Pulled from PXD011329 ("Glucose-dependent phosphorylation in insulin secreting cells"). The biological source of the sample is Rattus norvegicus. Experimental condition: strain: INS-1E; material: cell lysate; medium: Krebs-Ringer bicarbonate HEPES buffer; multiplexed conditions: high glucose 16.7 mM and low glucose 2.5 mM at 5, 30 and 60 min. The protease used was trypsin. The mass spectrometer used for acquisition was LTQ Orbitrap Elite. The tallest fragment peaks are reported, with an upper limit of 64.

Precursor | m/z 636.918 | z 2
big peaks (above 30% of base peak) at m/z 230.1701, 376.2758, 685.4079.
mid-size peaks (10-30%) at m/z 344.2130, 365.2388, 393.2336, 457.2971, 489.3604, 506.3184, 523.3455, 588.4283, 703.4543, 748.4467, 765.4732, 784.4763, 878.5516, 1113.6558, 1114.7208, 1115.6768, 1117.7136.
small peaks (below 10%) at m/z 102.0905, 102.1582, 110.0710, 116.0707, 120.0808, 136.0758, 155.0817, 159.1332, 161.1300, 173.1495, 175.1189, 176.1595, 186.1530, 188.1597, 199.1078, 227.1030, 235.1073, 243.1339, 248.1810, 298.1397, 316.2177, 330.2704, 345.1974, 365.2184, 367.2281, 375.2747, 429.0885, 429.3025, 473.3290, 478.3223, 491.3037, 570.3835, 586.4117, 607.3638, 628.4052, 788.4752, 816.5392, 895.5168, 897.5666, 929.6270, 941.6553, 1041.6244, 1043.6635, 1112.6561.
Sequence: (tmt)-NLLDVIK(tmt), probability 99%
PTMs: a TMT 6/10/11-plex tag on the N-terminus and a TMT 6/10/11-plex tag on K7 | Molecular formula: C53[13C]8H107N11[15N]2O15 | Intensity explained: 50% | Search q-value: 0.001 | Measured neutral mass: 1271.821 Da
Fragment ions: 230.1701 is intact tag, 376.2758 is y1, 685.4079 is b4, 344.2130 is b1, 457.2971 is b2, 588.4283 is y3, 489.3604 is y2, 703.4543 is y4, 784.4763 is b5, 816.5392 is y5, 570.3835 is b3, 429.3025 is a2, 897.5666 is b6, 628.4052 is p-NH3++, 316.2177 is a1, 929.6270 is y6